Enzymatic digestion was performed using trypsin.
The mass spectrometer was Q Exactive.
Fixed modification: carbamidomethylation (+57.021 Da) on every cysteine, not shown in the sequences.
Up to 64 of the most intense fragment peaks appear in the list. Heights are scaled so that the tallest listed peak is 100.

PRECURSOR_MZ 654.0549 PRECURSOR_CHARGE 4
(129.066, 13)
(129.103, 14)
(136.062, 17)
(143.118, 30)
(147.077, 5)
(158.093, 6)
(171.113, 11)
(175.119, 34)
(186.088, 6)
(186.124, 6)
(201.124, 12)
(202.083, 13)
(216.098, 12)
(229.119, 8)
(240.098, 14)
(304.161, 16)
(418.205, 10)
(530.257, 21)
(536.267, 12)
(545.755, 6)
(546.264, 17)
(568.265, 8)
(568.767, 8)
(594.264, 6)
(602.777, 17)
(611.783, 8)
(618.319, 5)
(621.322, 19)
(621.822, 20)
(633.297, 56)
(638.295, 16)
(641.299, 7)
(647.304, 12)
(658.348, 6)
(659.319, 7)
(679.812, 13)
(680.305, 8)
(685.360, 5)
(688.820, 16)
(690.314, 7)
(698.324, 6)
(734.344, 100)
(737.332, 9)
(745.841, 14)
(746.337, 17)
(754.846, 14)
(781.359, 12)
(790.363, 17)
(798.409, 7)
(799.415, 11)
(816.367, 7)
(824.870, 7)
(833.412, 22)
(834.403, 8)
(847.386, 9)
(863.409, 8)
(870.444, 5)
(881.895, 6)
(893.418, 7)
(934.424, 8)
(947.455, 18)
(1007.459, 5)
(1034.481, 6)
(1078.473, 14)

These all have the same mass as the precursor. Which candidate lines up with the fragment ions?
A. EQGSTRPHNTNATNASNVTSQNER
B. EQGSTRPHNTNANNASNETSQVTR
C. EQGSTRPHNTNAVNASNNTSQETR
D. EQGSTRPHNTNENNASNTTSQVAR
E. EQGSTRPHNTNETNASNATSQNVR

(A)
The matched b and y ions number 17 for A, 6 for B, 7 for C, 5 for D and 5 for E.

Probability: 99%
Assigned peaks:
| m/z | ion |
|---|---|
| 158.09 | y1-NH3 |
| 175.12 | y1 |
| 186.09 | internal QG |
| 201.12 | internal VT |
| 202.08 | internal SN |
| 216.10 | internal NT |
| 240.10 | b2-H2O |
| 304.16 | y2 |
| 418.21 | y3 |
| 545.76 | b10-H2O^2 |
| 546.26 | y4 |
| 594.26 | b17^3 |
| 602.78 | b11-H2O^2 |
| 611.78 | b11^2 |
| 633.30 | y5 |
| 638.30 | b12-H2O^2 |
| 641.30 | b6-H2O |
| 647.30 | b12^2 |
| 659.32 | b6 |
| 688.82 | b13-H2O^2 |
| 734.34 | y6 |
| 745.84 | b14-H2O^2 |
| 746.34 | b14-NH3^2 |
| 754.85 | b14^2 |
| 781.36 | b15-H2O^2 |
| 790.36 | b15^2 |
| 824.87 | b16-H2O^2 |
| 833.41 | y7 |
| 881.90 | b17-H2O^2 |
| 893.42 | b8 |
| 947.46 | y8 |
| 1007.46 | b9 |
| 1034.48 | y9 |